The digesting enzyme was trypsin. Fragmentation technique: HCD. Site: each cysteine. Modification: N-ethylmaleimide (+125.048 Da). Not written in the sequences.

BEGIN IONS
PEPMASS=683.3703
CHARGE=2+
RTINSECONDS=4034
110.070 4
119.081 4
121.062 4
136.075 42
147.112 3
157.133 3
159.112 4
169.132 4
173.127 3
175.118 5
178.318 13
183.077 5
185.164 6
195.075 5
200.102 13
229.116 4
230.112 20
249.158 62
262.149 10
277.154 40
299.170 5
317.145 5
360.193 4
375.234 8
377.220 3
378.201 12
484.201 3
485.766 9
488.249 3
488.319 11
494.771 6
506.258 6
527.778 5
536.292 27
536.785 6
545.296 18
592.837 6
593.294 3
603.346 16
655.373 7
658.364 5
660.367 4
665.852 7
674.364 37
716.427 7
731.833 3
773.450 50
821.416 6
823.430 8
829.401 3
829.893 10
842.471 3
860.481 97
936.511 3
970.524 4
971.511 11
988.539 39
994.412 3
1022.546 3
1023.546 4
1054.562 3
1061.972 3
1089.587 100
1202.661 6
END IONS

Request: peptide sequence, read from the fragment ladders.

Neutral mass 1364.726 Da (precursor m/z 683.3703, 2+).

y-ion ladder, read starting at the C-terminus, from H2O plus a proton (19.018):
y1 175.118: +156.100 = R
y2 262.149: +87.031 = S
y3 375.234: +113.085 = L/I
y4 488.319: +113.085 = L/I
y5 603.346: +115.027 = D
y6 716.427: +113.081 = L/I
y7 773.450: +57.023 = G
y8 860.481: +87.031 = S
y9 988.539: +128.058 = Q
y10 1089.587: +101.048 = T
y11 1202.661: +113.074 = L/I
Delta (MH+ - last y): 163.07 = Y

In the b series, reading runs from the N-terminus and begins at a proton (1.007):
b2 277.154: +276.147 = a gap (could be L/I + Y, in either order)
b3 378.201: +101.047 = T
b4 506.258: +128.057 = Q
b5 593.294: +87.036 = S

matched_peptide = YLTQSGLDLLSR; calculated_mass = 1364.730 Da. The ladders do not distinguish L from I.

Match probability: 99%
Marked peaks:
mz,ion
1089.587,y10
860.481,y8
249.158,a2
773.450,y7
136.075,imm Y
277.154,b2
988.539,y9
674.364,precursor-H2O++
536.292,y10-H2O++
230.112,internal TQ
545.296,y10++
603.346,y5
378.201,b3
971.511,y9-NH3
488.319,y4
262.149,y2
485.766,y9-H2O++
375.234,y3
716.427,y6
536.785,y10-NH3++
1202.661,y11
506.258,b4
494.771,y9++
592.837,y11-H2O++
175.118,y1
317.145,internal TQS
970.524,y9-H2O
360.193,b3-H2O
229.116,internal LD
593.294,b5
488.249,b4-H2O
842.471,y8-H2O